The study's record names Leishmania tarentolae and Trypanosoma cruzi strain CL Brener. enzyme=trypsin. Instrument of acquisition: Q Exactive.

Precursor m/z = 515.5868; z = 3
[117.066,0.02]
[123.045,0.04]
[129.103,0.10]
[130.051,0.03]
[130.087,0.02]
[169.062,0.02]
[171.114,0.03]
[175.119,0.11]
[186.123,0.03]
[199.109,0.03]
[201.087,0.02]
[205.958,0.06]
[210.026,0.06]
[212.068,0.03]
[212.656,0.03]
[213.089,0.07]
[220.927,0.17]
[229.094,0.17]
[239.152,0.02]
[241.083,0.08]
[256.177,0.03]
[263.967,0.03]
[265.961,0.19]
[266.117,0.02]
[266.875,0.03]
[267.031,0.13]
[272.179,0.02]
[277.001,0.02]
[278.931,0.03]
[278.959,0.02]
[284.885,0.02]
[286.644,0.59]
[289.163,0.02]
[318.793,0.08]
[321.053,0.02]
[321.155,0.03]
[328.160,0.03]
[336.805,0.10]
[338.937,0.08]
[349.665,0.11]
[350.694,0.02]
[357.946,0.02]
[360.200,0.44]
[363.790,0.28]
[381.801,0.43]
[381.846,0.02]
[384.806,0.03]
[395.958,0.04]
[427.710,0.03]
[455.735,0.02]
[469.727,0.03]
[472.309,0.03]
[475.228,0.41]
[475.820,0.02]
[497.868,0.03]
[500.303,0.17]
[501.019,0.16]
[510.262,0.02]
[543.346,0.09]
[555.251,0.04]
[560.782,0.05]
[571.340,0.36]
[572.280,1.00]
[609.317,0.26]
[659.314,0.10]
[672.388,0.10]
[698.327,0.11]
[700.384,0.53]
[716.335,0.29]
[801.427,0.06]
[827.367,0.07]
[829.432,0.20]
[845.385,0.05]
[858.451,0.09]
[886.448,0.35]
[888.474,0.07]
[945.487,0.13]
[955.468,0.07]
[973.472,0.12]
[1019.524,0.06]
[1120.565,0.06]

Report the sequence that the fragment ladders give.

Precursor m/z 515.5868 at 3+ works out to 1543.739 Da neutral mass.

y ladder from the C-terminus, baseline water + proton = 19.018:
y1 175.119: +156.101 = R
y2 289.163: +114.044 = N
y3 360.200: +71.037 = A
y4 475.228: +115.028 = D
y5 572.280: +97.052 = P
y6 659.314: +87.034 = S
y7 716.335: +57.021 = G
y8 845.385: +129.050 = E
Gap between the last y ion and the whole peptide (MH+): 699.36 = an open gap

b ladder, starting at 1.007 for a proton, read from the N-terminus:
b2 256.177: +255.170 = maybe R + V; order not shown
b4 500.303: +244.126 = maybe F + P, or L/I + M; order not shown
b5 571.340: +71.037 = A
b6 700.384: +129.044 = E
b7 829.432: +129.048 = E
b8 886.448: +57.016 = G
b9 973.472: +87.024 = S

That gives {255.170}{244.126}AEEGSPDANR; these steps do not settle the rest.

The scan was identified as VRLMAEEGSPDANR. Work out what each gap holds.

The gap of 255.170 is VR, calculated 255.170.
The gap of 244.126 is LM, calculated 244.125.
Total: 1543.741 Da calculated, 1543.739 Da from the precursor.

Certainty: 99%
Fragment matches: 175.119: y1, 201.087: int(AE), 213.089: int(PD), 239.152: b2-NH3, 256.177: b2, 286.644: y5++, 289.163: y2, 321.155: y6-H2O++, 349.665: y7-H2O++, 350.694: b6++, 360.200: y3, 472.309: a4, 475.228: y4, 500.303: b4, 543.346: a5, 555.251: y5-NH3, 571.340: b5, 572.280: y5, 659.314: y6, 672.388: a6, 698.327: y7-H2O, 700.384: b6, 716.335: y7, 801.427: a7, 827.367: y8-H2O, 829.432: b7, 845.385: y8, 858.451: a8, 886.448: b8, 945.487: a9, 955.468: b9-H2O, 973.472: b9